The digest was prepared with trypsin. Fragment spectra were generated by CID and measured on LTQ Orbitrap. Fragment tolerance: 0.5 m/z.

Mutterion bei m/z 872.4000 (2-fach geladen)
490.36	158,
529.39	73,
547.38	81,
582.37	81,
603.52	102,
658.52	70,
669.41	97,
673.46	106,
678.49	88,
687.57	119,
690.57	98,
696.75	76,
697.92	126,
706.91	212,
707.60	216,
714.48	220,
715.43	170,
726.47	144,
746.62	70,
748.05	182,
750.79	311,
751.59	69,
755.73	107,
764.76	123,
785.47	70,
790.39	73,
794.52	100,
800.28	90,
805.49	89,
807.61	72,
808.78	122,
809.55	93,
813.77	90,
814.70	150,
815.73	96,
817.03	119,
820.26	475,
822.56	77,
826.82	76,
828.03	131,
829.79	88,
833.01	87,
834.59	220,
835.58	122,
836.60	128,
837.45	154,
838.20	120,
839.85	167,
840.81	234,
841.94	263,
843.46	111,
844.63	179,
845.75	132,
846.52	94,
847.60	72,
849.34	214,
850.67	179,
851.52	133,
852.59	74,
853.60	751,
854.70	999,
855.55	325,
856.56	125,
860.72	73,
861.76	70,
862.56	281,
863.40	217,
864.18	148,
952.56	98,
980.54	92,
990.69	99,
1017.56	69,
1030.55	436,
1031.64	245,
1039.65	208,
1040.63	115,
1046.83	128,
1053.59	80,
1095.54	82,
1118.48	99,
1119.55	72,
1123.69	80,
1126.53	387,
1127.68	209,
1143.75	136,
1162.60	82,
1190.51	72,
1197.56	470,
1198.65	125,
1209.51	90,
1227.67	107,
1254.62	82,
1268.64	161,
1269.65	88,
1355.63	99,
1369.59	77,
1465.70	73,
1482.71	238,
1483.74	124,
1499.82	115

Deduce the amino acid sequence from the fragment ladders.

Neutral mass 1742.785 Da (precursor m/z 872.4000, 2+).

y-ion series, C-terminus onward, starting at 19.018 (water plus a proton):
y? 490.36: +471.34 = a gap that this step does not resolve
y? 603.52: +113.16 = L/I
y? 690.57: +87.05 = S
y? 805.49: +114.92 = D
y? 952.56: +147.07 = a mass that would fit F, or M(+15.99)
y? 1039.65: +87.09 = S
y? 1126.53: +86.88 = S
y? 1197.56: +71.03 = A
y? 1268.64: +71.08 = A
y? 1355.63: +86.99 = S
The gap from the last y ion to the whole peptide (MH+) is 388.16, which corresponds to a gap that this step does not resolve

b ladder, starting at 1.007 for a proton, read from the N-terminus:
b? 547.38: +546.37 = a gap that this step does not resolve
b? 1254.62: +707.24 = a gap that this step does not resolve
b? 1369.59: +114.97 = D
b? 1482.71: +113.12 = L/I
Subtracting water and the last b ion from MH+: 243.07 = possibly D + K/Q, or E + N, or G + W, or R + S

Partial sequence: <gap 388.16>SAASS<gap 147.07>DSLDL<gap 243.07>. I and L are not distinguished.

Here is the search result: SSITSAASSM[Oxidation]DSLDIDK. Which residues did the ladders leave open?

388.16 Da is SSIT, whose residues add up to 388.196.
147.07 Da is M[Oxidation], whose residues add up to 147.035.
243.07 Da is DK, whose residues add up to 243.122.
The peptide's calculated mass is 1742.788 Da.

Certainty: 99%
Fragment matches: y(4) 490.36, b(6)-H2O 529.39, b(6) 547.38, y(5) 603.52, y(13)^2 678.49, y(6) 690.57, y(15)^2 785.47, y(7) 805.49, y(8) 952.56, y(9) 1039.65, y(9) 13C 1040.63, y(10) 1126.53, y(10) 13C 1127.68, y(11) 1197.56, y(11) 13C 1198.65, b(13) 1254.62, y(12) 1268.64, y(12) 13C 1269.65, y(13) 1355.63, b(14) 1369.59, b(15)-NH3 1465.70, b(15) 1482.71, b(15) 13C 1483.74